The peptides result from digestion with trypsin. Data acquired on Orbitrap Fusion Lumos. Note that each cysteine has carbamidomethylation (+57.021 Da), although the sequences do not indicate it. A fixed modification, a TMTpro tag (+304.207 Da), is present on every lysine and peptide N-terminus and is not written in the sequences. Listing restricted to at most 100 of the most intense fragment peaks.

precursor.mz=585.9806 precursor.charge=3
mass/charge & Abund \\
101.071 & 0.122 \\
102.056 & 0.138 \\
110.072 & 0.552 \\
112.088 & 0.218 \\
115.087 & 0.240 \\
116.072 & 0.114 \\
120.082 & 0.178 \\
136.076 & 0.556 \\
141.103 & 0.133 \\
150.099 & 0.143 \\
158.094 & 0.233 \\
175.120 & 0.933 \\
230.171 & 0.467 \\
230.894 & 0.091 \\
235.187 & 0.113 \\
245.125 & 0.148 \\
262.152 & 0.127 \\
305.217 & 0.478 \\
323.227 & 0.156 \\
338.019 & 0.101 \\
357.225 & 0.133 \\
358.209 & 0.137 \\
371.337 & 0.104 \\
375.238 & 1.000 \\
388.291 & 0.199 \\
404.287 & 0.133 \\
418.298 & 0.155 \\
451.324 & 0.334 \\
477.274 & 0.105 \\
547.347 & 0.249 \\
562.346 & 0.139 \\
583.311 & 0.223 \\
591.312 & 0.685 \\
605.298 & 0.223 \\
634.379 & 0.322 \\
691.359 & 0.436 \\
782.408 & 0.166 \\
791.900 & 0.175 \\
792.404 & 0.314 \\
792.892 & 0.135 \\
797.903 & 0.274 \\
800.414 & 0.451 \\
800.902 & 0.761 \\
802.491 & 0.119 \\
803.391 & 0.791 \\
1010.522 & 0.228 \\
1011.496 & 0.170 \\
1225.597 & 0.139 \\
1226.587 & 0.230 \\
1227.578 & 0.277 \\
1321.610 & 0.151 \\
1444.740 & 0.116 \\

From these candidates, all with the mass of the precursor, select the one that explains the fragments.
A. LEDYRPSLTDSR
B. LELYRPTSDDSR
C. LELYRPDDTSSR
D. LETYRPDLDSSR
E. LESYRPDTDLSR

Choice E (LESYRPDTDLSR).

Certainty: 99%
Peaks accounted for: y3+ (375.238); y1+ (175.120); y7+ (803.391); y5+ (591.312); Y immonium (136.076); tag ion (305.217); b9++ (691.359); b3+ (634.379); b2+ (547.347); y1-NH3+ (158.094); y10++ (605.298); b7++ (583.311); R-NH3 immonium (112.088); b11-H2O++ (782.408); b1+ (418.298); y11-NH3+ (1321.610); y2-NH3+ (245.125); E immonium (102.056); y3-NH3+ (358.209); y3-H2O+ (357.225); y2+ (262.152); b5++ (477.274)